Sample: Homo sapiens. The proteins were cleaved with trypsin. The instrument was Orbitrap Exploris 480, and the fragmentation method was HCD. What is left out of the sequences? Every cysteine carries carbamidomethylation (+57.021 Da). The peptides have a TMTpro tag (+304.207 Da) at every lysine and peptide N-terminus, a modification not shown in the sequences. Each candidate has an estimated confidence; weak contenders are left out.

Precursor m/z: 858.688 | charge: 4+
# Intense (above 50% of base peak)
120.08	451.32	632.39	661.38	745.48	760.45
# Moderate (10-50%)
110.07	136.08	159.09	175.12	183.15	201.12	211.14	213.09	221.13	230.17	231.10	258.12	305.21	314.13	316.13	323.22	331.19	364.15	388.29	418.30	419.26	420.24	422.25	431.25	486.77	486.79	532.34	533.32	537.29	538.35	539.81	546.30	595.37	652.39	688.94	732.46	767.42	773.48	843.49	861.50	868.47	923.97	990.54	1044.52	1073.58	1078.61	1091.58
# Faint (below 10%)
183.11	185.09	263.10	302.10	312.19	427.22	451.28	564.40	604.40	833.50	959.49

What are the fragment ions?
120.08: F immonium
159.09: W immonium
183.11: internal VT-H2O
183.15: internal PL-CO
201.12: internal VT
211.14: internal PL
213.09: internal TE-H2O
231.10: internal TE
258.12: internal AW
263.10: internal FD
302.10: internal DGE
305.21: cleaved tag
312.19: internal PLT
316.13: internal WE
364.15: internal TFD
419.26: b1
427.22: internal PLTD
451.32: y1
532.34: b2
538.35: y2
539.81: y8++
595.37: y3
652.39: y4
661.38: b3
732.46: a4
760.45: b4
767.42: y5
833.50: a5
843.49: b5-H2O
861.50: b5
868.47: y6
990.54: b6
1073.58: b7-H2O
1078.61: y8
1091.58: b7

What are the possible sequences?
NLEVTETFDGEVSLAWEEPLTDGGSK [0.99]